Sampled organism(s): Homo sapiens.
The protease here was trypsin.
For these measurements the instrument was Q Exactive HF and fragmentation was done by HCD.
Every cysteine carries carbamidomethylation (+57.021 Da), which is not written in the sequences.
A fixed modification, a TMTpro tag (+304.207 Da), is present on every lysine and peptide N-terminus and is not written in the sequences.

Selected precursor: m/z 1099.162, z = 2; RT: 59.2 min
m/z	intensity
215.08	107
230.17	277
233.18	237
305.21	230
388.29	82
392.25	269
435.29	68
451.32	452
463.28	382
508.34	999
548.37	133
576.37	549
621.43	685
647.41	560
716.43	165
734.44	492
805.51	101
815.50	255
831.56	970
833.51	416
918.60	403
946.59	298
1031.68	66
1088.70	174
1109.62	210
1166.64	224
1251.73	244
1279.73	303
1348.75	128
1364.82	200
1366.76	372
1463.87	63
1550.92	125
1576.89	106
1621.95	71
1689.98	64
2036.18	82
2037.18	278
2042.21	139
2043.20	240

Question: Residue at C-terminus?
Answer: Lysine, i.e. K.

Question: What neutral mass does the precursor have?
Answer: 2196.309 Da [(m/z − 1.00728) × 2].

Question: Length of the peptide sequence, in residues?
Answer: Its length is 16 residues.

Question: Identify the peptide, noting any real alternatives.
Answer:
  SALASVIM[+31.9898]GLSPILGK (high)

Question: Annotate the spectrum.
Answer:
  451.32 y1
  508.34 y2
  621.43 y3
  831.56 y5
  918.60 y6
  1031.68 y7
  1088.70 y8
  1251.73 y9
  1364.82 y10
  1463.87 y11
  1550.92 y12
  1621.95 y13
  392.25 b1
  463.28 b2
  576.37 b3
  647.41 b4
  734.44 b5
  833.51 b6
  946.59 b7
  1109.62 b8
  1166.64 b9
  1279.73 b10
  1366.76 b11
  1576.89 b13
  1689.98 b14
  716.43 b5-H2O
  815.50 b6-H2O
  1348.75 b11-H2O
  435.29 a2
  548.37 a3
  805.51 a6
  305.21 cleaved tag

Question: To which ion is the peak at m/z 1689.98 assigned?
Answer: The signal at m/z 1689.98 is annotated b14: the first 14 residues (SALASVIMGLSPIL), charge 1+.

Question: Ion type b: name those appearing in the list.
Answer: b1, b2, b3, b4, b5, b6, b7, b8, b9, b10, b11, b13 and b14.